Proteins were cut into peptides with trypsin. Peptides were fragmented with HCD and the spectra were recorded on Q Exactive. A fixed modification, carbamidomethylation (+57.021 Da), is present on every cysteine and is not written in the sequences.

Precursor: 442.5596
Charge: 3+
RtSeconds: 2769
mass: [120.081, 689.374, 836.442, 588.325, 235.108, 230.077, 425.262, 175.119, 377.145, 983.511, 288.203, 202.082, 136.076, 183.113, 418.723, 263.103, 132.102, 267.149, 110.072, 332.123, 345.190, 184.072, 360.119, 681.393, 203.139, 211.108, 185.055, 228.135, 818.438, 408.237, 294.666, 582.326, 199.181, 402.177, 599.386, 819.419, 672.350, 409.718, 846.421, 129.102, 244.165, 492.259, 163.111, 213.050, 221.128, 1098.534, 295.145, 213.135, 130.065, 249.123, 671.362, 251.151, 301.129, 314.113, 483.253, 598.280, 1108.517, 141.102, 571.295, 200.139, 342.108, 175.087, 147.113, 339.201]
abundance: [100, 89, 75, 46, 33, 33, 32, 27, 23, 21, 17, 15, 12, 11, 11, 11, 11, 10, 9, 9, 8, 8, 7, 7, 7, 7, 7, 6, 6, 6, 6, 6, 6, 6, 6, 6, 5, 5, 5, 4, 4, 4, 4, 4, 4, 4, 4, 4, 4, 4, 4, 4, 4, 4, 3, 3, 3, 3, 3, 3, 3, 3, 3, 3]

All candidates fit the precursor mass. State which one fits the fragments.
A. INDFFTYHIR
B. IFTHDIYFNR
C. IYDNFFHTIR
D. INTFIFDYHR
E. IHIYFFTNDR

Answer: A

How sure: 99%
Marked peaks: 120.081 -> Imm-F | 689.374 -> y5 | 836.442 -> y6 | 588.325 -> y4 | 235.108 -> DF-CO internal | 230.077 -> ND internal | 425.262 -> y3 | 175.119 -> y1 | 377.145 -> NDF internal | 983.511 -> y7 | 288.203 -> y2 | 202.082 -> ND-CO internal | 136.076 -> Imm-Y | 418.723 -> y6++ | 263.103 -> DF internal | 267.149 -> FF-CO internal | 110.072 -> Imm-H | 345.190 -> y5++ | 211.108 -> b2-NH3 | 228.135 -> b2 | 818.438 -> y6-H2O | 408.237 -> y3-NH3 | 294.666 -> y4++ | 402.177 -> TYH internal | 819.419 -> y6-NH3 | 672.350 -> y5-NH3 | 409.718 -> y6-H2O++ | 492.259 -> y7++ | 221.128 -> FT-CO internal | 1098.534 -> y8 | 295.145 -> FF internal | 213.135 -> y3++ | 249.123 -> FT internal | 671.362 -> y5-H2O | 251.151 -> HI internal | 301.129 -> YH internal | 483.253 -> y7-H2O++ | 598.280 -> y9-NH3++ | 571.295 -> y4-NH3 | 200.139 -> a2